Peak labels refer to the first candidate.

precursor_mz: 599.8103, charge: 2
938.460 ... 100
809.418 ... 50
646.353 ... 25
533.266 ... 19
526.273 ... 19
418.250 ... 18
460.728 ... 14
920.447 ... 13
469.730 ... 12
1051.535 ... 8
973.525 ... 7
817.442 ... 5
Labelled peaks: 460.73 [y8-H2O^2], 469.73 [y8^2], 526.27 [y9^2], 809.42 [y7], 920.45 [b8-H2O], 938.46 [b8], 1051.54 [y9]
Plausible peptides:
#1 FLENSLFSNK - fairly high
#2 FLEYLDKDR - very low
Calculated mass: 1197.6030 Da | Precursor error: +2.5 ppm | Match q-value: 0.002 | Protein match: (thale cress) hypothetical protein (AT9943_LOCUS7534, A0A7G2ECS8) | Protein's organism: Arabidopsis thaliana | Observed mass: 1197.606 Da

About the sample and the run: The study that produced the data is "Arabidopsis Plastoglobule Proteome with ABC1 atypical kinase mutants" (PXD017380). The sample originates from Arabidopsis thaliana. Recorded for this sample: strain: Col-0; time: 2.5 weeks growth; medium: soil, 16 hour photoperiod. Proteins were subjected to digestion with trypsin. Instrument used: Q Exactive.